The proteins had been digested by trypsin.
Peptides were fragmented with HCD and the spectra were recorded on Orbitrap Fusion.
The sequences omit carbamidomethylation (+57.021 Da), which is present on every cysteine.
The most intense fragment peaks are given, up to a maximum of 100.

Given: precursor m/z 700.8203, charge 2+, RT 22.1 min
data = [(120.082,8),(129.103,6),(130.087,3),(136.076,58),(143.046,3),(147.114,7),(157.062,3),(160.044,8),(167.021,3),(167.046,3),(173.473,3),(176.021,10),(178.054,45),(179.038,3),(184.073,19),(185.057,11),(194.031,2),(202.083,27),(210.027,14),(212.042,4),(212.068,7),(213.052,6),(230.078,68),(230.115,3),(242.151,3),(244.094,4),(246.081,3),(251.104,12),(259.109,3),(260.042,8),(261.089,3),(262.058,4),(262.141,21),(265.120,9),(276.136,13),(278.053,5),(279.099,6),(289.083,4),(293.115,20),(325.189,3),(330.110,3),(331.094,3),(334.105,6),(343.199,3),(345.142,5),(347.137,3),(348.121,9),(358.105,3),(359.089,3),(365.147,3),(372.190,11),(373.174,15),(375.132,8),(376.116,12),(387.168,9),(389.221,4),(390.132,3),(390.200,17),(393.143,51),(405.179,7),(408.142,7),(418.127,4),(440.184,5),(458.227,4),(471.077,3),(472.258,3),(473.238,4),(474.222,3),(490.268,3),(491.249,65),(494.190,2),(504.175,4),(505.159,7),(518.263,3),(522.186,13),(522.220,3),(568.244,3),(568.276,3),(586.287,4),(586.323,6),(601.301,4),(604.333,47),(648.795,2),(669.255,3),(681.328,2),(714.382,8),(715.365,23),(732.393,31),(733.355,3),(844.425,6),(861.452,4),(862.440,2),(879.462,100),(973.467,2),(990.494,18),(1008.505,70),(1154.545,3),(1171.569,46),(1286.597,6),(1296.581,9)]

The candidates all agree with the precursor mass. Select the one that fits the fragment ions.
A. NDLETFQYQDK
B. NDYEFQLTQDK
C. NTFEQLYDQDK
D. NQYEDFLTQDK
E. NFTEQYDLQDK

Candidate B: NDYEFQLTQDK. b and y ions with a match: 8 for A, 15 for B, 5 for C, 6 for D and 4 for E.

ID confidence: 0.99
Fragment matches: 120.082 immonium F, 129.103 y1-H2O, 130.087 y1-NH3, 136.076 immonium Y, 147.114 y1, 202.083 a2, 212.068 b2-H2O, 213.052 b2-NH3, 230.078 b2, 230.115 int TQ, 242.151 int QL, 244.094 int QD, 251.104 int DY-CO, 262.141 y2, 265.120 int YE-CO, 276.136 int FQ, 279.099 int DY, 293.115 int YE, 325.189 int QLT-H2O, 343.199 int QLT, 345.142 int TQD, 365.147 a3, 372.190 y3-H2O, 373.174 y3-NH3, 375.132 b3-H2O, 376.116 b3-NH3, 387.168 int EFQ-H2O, 389.221 int FQL, 390.132 int DYE-H2O, 390.200 y3, 393.143 b3, 405.179 int EFQ, 408.142 int DYE, 440.184 int YEF, 458.227 int LTQD, 473.238 y4-H2O, 474.222 y4-NH3, 490.268 int FQLT, 491.249 y4, 494.190 a4, 504.175 b4-H2O, 505.159 b4-NH3, 518.263 int EFQL, 522.186 b4, 568.244 int YEFQ, 586.287 y9++, 586.323 y5-H2O, 604.333 y5, 669.255 b5, 714.382 y6-H2O, 715.365 y6-NH3, 732.393 y6, 861.452 y7-H2O, 862.440 y7-NH3, 879.462 y7, 990.494 y8-H2O, 1008.505 y8, 1154.545 y9-NH3, 1171.569 y9, 1286.597 y10